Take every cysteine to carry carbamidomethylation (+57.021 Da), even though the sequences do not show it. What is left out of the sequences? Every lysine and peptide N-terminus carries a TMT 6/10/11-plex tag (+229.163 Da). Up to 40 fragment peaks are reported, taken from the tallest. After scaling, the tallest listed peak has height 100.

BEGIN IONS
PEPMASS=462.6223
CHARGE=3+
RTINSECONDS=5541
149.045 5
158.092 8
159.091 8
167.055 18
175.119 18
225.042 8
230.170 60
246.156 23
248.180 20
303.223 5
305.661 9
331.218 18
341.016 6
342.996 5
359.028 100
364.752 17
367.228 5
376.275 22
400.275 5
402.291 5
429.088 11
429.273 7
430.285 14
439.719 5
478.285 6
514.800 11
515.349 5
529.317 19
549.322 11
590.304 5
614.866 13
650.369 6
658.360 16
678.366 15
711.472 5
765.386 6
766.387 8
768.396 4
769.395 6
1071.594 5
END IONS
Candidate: VAEEPVRK
Confidence in the match: 98%
PTMs: only the fixed ones; Chemical formula: C56[13C]8H110N14[15N]2O17; Monoisotopic mass: 1384.8444 Da; Share of listed intensity explained: 28%; Cleavages seen: 4 of 7; Observed mass: 1384.845 Da; Residues whose order the peaks leave open: V1-A2, P5-R7
Fragment assignments: cleaved tag (230.170), y(1) (376.275), b(3) (529.317), y(4)(2+) (364.752), b(4) (658.360), y(5)(2+) (429.273), y(2)-NH3 (515.349), b(2) (400.275), y(4)-NH3 (711.472)

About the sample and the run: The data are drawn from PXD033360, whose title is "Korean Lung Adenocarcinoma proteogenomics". Derived from Homo sapiens. Recorded for this sample: material: lung tissue; clinical group: never-smoker lung adenocarcinoma without EGFR or ALK alteration; extract: tryptic peptides, high-pH reversed-phase fraction, global proteome; fraction: 12. Enzyme: trypsin. The measurements used Q Exactive as the mass spectrometer and HCD for fragmentation.